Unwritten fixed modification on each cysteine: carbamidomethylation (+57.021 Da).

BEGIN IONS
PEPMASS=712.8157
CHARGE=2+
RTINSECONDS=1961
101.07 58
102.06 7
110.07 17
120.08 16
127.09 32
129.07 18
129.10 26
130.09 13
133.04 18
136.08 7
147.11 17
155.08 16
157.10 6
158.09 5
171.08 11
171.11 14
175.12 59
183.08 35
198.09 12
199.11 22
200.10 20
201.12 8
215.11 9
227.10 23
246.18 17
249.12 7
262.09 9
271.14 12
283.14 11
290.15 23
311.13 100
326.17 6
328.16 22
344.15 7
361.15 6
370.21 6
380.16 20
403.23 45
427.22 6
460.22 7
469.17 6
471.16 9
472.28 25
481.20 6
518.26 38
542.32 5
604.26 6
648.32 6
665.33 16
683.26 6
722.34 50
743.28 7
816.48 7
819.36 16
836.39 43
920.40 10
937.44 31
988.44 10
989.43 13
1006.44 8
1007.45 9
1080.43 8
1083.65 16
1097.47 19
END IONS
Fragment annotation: 175.12 y1 +R, 290.15 y2 +D, 403.23 y3 +L, 518.26 y4 +D, 665.33 y5 +F, 722.34 y6 +G, 836.39 y7 +N, 937.44 y8 +T, 1097.47 y9 +C, 200.10 b2 +QA, 328.16 b3 +Q, 158.09 y1-NH3, 819.36 y7-NH3, 920.40 y8-NH3, 460.22 y8-H2O 2+, 1080.43 y9-NH3, 604.26 y10-H2O 2+, 183.08 b2-NH3, 311.13 b3-NH3, 471.16 b4-NH3, 743.28 b7-NH3, 101.07 a1, 262.09 internal CT, 120.08 F immonium, 133.04 C(cam) immonium
Candidate: QAQCTNGFDLDR
P(correct): 0.99
Modifications: only the fixed ones
Molecular formula: C57H89N19O22S
Calculated monoisotopic mass: 1423.6150 Da
Bonds covered: 10 of 11
Residues the ladder does not order: Q1-A2

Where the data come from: The sample material stems from Homo sapiens. Sample conditions: material: lung tissue; clinical group: lung squamous cell carcinoma tumor; method: label-free LC-MS/MS, Q Exactive, basic reversed-phase fractionation; fraction: bRPLC fraction 02. Fragmented using HCD.